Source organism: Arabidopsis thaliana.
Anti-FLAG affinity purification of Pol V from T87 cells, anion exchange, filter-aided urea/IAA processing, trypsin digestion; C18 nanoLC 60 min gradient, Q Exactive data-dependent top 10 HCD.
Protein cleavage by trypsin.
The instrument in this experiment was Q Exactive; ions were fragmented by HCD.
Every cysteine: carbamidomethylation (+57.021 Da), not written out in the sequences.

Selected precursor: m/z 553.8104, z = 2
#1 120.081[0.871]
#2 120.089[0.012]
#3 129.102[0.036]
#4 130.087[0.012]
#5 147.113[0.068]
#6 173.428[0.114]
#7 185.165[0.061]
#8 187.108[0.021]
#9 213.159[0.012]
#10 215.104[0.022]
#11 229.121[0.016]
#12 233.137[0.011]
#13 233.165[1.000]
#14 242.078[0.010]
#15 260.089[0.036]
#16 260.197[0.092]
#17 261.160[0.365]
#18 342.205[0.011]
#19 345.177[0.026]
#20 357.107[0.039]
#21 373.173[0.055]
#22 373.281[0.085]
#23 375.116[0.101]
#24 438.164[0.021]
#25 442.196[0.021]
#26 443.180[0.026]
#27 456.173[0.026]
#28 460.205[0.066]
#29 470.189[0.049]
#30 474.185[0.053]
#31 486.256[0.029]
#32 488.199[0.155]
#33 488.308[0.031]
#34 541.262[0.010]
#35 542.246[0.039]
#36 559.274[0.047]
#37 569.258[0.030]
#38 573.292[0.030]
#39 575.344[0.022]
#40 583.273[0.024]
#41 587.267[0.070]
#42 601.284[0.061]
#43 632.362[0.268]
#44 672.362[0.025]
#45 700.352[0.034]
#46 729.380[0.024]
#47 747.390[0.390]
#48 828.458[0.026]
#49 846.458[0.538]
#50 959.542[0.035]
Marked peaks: y1 = 147.11, y2 = 260.20, y3 = 373.28, y4 = 488.31, y5 = 575.34, y6 = 632.36, y7 = 747.39, y8 = 846.46, y9 = 959.54, b2 = 261.16, y1-H2O = 129.10, y1-NH3 = 130.09, y7-H2O = 729.38, a2 = 233.17, internal LV-CO = 185.17, internal VD-CO = 187.11, internal LV = 213.16, internal VD = 215.10, internal DGS-H2O = 242.08, internal DGS = 260.09, internal DLL = 342.21, internal GSDL = 373.17, internal DGSD = 375.12, immonium F = 120.08
Candidates: {"FLVDGSDLLK": "high"}
Mods: none
Precursor error: +3.9 ppm
Cleavages seen: 9 of 9
Observed mass: 1105.606 Da